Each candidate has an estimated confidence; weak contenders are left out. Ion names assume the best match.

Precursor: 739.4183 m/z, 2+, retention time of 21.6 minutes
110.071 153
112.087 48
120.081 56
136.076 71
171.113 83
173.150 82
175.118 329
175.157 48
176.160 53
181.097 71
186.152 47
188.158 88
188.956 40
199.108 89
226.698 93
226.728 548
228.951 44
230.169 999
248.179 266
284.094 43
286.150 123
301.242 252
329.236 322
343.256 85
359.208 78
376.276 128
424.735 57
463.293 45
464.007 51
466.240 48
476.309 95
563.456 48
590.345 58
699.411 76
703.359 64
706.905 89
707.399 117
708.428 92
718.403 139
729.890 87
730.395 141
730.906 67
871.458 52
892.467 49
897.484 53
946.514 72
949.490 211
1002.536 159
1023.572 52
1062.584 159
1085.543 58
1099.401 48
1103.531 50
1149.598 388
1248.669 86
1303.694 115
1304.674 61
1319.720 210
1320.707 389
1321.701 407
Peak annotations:
175.118: y1
1002.536: y10
1149.598: y11
329.236: b1
476.309: b2
590.345: b4
718.403: b5
892.467: b7
949.490: b8
1062.584: b9
1303.694: b11
286.150: y2-NH3
871.458: y8-NH3
301.242: a1
730.906: prec-NH3^2
112.087: R-NH3 immonium
120.081: F immonium
230.169: tag ion
Candidate sequences:
#1 [+229.1629]-VFGGQSSGLIQR, 0.99
Modified residues: a TMT 6/10/11-plex tag on the N-terminus; Formula: C62[13C]4H109N18[15N]O19; Precursor error: -2.1 ppm; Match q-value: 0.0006; Observed mass: 1476.822 Da; Residues whose order the peaks leave open: I10-Q11

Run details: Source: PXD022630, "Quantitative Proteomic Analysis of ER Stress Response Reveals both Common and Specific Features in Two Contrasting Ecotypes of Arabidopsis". The sample is from Arabidopsis thaliana. Sample conditions: material: whole seedlings. Proteins were subjected to digestion with trypsin. Fragment spectra were generated by HCD and measured on Q Exactive.